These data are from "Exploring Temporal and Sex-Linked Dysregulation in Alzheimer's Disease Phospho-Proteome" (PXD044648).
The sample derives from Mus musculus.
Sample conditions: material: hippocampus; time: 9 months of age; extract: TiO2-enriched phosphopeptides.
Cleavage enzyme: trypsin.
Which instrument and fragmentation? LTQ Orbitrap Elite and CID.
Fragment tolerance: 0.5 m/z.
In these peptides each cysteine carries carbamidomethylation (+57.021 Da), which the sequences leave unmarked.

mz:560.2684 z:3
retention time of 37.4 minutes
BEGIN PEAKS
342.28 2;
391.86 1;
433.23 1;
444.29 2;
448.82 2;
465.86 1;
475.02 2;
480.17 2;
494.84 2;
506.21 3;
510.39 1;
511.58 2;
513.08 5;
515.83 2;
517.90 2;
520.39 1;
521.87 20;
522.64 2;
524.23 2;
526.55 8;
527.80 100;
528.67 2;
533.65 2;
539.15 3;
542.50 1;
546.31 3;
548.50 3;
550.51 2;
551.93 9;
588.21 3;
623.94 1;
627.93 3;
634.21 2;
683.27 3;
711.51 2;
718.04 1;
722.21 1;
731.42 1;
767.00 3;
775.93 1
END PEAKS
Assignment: RTS(+79.97)TQENVHLSQAK
Chance of being right: 0.65
Other contenders: RT(+79.97)STQENVHLSQAK (confidence 0.20); RTST(+79.97)QENVHLSQAK (confidence 0.10)
The doubt is over which residue is modified.
Source protein: Membrane-bound glycerophospholipid O-acyltransferase 2 (Mboat2, Q8R3I2) | Residues: 470-483
Identified fragments, taking the likeliest candidate:
448.82	y8++
527.80	precursor-H3PO4+++
546.31	y5
627.93	y11++
683.27	y6
767.00	b13++